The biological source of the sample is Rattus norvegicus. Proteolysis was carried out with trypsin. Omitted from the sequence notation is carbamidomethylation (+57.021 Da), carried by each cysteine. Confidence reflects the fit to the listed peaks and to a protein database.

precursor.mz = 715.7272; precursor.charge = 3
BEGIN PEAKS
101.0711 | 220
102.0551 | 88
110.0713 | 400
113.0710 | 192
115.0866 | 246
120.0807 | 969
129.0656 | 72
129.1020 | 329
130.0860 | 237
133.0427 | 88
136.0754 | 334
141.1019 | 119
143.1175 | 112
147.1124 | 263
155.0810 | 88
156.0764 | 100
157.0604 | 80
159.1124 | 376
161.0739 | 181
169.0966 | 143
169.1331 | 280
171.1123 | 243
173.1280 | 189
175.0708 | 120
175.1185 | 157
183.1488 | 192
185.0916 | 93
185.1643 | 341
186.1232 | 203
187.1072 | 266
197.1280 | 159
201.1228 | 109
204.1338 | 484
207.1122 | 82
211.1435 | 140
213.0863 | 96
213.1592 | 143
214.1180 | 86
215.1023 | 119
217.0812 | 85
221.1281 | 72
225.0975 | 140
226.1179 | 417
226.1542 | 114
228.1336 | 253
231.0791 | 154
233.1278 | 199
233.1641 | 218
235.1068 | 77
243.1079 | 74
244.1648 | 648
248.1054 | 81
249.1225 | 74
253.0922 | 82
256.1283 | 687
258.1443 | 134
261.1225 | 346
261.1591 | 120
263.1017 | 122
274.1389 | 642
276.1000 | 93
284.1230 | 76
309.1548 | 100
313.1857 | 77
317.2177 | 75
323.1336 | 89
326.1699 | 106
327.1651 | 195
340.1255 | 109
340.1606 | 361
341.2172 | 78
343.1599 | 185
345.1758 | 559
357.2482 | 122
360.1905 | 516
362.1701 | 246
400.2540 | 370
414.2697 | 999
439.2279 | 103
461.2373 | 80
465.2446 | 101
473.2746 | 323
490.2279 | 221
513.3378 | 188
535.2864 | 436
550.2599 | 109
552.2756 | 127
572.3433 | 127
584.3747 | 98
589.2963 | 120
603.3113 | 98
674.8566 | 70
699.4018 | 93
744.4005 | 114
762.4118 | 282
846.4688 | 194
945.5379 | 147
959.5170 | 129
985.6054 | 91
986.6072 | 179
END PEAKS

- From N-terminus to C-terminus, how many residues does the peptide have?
  The peptide has 19 residues.

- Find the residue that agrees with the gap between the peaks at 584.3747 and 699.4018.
  The gap equals 115.0271 and corresponds to aspartate (D), which has a residue mass of 115.0269.

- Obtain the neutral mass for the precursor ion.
  That works out to 2144.160 Da: (m/z − 1.00728) × 3.

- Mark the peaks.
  {"147.1124": "y1 +K", "244.1648": "y2 +P", "357.2482": "y3 +I", "584.3747": "y5 +VQ", "699.4018": "y6 +D", "846.4688": "y7 +F", "945.5379": "y8 +V", "473.2746": "y8²⁺", "213.1592": "b2 +LV", "465.2446": "b4 +N[Deamidated]H", "233.1278": "b4²⁺", "552.2756": "b5 +S", "762.4118": "b7 +PL", "129.1020": "y1-H2O", "130.0860": "y1-NH3", "226.1542": "y2-H2O", "744.4005": "b7-H2O", "185.1643": "a2", "313.1857": "int NVV", "340.1255": "int N[Deamidated]HS", "340.1606": "int PQN", "341.2172": "int VQI", "343.1599": "int DVQ", "362.1701": "int VFD", "439.2279": "int PQNV", "461.2373": "int VVFD", "490.2279": "int FDVQ", "101.0711": "Imm-Q", "110.0713": "Imm-H", "120.0807": "Imm-F"}

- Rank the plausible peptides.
  LVN[Deamidated]HSPLPQNVVFDVQIPK
Posterior probability: 0.95
Alternatives: none in contention

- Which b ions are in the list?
  b2, b4, b5 and b7.

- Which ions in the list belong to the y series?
  y1, y2, y3, y5, y6, y7 and y8.

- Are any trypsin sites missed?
  No.

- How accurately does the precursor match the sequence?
  Calc. m/z 715.7283, error -1.5 ppm.